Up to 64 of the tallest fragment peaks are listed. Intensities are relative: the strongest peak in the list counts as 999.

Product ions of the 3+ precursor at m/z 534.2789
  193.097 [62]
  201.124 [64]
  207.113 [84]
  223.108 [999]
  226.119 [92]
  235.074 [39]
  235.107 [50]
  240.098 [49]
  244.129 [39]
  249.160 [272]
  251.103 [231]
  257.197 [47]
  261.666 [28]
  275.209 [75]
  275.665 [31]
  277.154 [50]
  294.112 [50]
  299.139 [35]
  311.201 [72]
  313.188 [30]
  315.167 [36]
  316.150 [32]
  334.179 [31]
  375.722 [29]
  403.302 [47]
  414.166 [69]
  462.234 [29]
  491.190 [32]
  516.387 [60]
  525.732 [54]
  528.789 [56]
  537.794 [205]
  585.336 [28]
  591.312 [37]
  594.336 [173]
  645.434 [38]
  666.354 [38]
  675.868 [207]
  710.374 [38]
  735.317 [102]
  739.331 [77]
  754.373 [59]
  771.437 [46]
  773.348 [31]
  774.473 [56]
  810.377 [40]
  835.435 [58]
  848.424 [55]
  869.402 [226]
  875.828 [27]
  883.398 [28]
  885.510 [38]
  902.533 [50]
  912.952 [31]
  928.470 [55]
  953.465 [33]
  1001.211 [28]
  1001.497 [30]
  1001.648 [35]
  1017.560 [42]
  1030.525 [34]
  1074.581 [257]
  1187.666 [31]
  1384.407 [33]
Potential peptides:
1) SYYLGDQEELKKK, 99%
Mods: none
Bonds covered: 10 of 12
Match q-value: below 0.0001
Assignments:
* 223.108 = a2+
* 249.160 = internal YL-CO
* 251.103 = b2+
* 257.197 = y2-H2O+
* 275.209 = y2+
* 277.154 = internal YL
* 334.179 = internal YLG
* 403.302 = y3+
* 414.166 = b3+
* 516.387 = y4+
* 528.789 = y9-H2O++
* 537.794 = y9++
* 585.336 = y10-H2O++
* 594.336 = y10++
* 645.434 = y5+
* 675.868 = y11++
* 774.473 = y6+
* 885.510 = y7-NH3+
* 902.533 = y7+
* 1017.560 = y8+
* 1074.581 = y9+
* 1187.666 = y10+
Probably co-isolated: TVDYLTSDR/2 at m/z 535.26, with b2+ 201.124, b3+ 316.150, y5+ 591.312, y6+ 754.373, y7+ 869.402

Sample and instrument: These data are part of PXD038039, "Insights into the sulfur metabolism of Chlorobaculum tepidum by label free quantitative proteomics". organism=Chlorobaculum tepidum TLS. The sample: material: whole cell lysate; time: 20 hours post incubation. The sample was digested using trypsin. Peptides were fragmented with HCD.